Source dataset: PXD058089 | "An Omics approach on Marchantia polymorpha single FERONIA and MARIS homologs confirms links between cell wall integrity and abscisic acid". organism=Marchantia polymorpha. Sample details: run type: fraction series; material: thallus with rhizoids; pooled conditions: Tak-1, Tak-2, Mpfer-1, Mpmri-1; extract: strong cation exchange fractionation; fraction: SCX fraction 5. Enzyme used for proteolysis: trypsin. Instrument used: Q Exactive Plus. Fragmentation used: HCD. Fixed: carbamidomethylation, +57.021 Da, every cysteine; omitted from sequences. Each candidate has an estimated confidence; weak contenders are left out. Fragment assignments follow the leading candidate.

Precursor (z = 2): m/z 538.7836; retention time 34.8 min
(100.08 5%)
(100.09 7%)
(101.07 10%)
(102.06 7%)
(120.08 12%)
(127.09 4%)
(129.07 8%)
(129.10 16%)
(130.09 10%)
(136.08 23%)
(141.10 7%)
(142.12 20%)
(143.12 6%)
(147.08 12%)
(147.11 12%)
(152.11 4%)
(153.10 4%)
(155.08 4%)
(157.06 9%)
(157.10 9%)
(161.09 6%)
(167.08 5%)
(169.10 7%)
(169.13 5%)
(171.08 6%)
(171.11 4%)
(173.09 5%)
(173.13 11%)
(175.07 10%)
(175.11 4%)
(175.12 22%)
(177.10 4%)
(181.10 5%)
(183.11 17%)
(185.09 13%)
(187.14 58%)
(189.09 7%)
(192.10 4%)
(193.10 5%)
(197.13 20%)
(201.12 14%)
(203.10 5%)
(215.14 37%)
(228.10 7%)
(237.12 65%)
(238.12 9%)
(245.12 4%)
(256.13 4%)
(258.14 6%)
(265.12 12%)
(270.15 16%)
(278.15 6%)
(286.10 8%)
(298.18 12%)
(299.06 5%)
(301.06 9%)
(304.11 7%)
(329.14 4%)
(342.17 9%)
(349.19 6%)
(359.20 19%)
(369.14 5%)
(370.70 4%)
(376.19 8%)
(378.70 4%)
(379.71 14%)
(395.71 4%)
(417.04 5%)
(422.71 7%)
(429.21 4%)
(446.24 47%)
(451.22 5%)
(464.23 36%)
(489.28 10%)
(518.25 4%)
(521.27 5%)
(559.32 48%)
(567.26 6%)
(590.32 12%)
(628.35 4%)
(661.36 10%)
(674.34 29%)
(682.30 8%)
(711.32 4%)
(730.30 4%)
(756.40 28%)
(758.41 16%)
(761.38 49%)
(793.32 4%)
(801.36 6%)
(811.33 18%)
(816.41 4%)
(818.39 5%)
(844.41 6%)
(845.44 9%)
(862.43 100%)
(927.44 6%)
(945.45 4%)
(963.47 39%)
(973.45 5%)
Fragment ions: 175.12 = y1 +R; 359.20 = y3 +PS; 446.24 = y4 +S; 559.32 = y5 +I; 674.34 = y6 +D; 761.38 = y7 +S; 862.43 = y8 +T; 963.47 = y9 +T; 215.14 = b2 +IT; 518.25 = b5 +TSD; 245.12 = y2-NH3; 342.17 = y3-NH3; 429.21 = y4-NH3; 844.41 = y8-H2O; 422.71 = y8-H2O(2+); 197.13 = b2-H2O; 298.18 = b3-H2O; 187.14 = a2; 157.10 = internal SP-CO; 161.09 = internal TS-CO; 167.08 = internal SP-H2O; 171.08 = internal TS-H2O; 173.13 = internal IS-CO; 175.11 = internal TT-CO; 183.11 = internal IS-H2O; 185.09 = internal SP; 189.09 = internal TS; 201.12 = internal IS; 203.10 = internal TT; 286.10 = internal TSD-H2O; 304.11 = internal TSD
Matches:
* ITTSDISPSR 0.99
Molecular formula: C44H77N13O18; Share of listed intensity explained: 50%; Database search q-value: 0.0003; Observed mass: 1075.553 Da; Stretches of unproven order: P8-S9